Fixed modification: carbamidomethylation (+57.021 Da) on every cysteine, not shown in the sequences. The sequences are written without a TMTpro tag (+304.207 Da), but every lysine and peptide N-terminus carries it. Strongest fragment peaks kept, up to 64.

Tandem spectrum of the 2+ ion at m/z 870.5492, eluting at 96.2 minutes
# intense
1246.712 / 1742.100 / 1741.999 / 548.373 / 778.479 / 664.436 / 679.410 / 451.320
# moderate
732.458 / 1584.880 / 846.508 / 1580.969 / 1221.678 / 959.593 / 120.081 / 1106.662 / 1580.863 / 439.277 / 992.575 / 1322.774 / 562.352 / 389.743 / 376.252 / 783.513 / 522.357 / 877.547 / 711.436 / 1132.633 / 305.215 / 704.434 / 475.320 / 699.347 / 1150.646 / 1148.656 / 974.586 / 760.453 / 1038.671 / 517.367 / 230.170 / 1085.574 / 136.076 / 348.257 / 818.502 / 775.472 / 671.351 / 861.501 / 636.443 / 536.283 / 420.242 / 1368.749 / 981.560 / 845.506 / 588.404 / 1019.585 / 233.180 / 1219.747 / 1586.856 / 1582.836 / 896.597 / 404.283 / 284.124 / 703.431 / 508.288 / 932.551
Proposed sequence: AVLDAAIFLAK
Confidence in the match: 0.90
Molecular formula: C70[13C]14H140N14[15N]4O20
Calculated mass: 1739.0842 Da
Mass error: -0.2 ppm
Intensity explained: 12%
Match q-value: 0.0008
Neutral mass: 1739.084 Da
Stretches of unproven order: I7-L9
Explained peaks:
451.32	y1+
120.08	immonium F
376.25	b1+
522.36	y2+
305.22	intact tag
475.32	b2+
348.26	a1+
845.51	b6+
588.40	b3+
703.43	b4+

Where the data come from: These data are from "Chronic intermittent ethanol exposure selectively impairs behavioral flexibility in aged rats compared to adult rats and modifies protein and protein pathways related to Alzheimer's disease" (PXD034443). The analysed material came from Rattus norvegicus. Sample conditions: material: hippocampus; time: aged (70 weeks old at start); tmt mix: ethanol gavage and water gavage rats; fraction: 18. Proteolysis: trypsin. Instrument = Q Exactive HF.